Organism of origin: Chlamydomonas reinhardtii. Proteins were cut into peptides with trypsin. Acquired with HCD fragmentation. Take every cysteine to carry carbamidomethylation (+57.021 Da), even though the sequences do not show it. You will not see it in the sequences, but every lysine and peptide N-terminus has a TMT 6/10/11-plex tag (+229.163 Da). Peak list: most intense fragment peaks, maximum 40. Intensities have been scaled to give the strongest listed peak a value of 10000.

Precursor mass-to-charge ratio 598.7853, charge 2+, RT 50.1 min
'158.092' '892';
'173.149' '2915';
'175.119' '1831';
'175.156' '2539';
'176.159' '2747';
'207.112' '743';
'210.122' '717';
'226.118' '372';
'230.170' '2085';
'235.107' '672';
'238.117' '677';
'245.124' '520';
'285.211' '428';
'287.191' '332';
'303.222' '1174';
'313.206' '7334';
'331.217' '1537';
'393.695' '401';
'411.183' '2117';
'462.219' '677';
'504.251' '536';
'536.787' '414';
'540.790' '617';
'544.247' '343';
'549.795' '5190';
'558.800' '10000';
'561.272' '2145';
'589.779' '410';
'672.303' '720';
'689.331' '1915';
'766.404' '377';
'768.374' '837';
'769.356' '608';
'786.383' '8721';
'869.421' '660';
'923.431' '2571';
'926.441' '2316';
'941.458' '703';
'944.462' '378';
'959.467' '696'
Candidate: T[Phospho]PQGGGGASR (confidence 99%)
Modifications: phosphorylation on T1
Chemical formula: C42[13C]4H79N15[15N]O19P
Calculated monoisotopic mass: 1195.5550 Da
Precursor mass error: +0.9 ppm
Bonds covered: 5 of 9
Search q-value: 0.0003
Observed mass: 1195.556 Da
Explained peaks: 158.092 [y1-NH3], 175.119 [y1], 230.170 [whole tag], 245.124 [y2-NH3], 393.695 [y9++], 411.183 [b1], 504.251 [y6], 544.247 [y7-NH3], 549.795 [prec-H3PO4++], 561.272 [y7], 589.779 [prec-H2O++], 672.303 [y8-NH3], 689.331 [y8], 766.404 [b7-H3PO4], 768.374 [y9-H2O], 769.356 [y9-NH3], 786.383 [y9]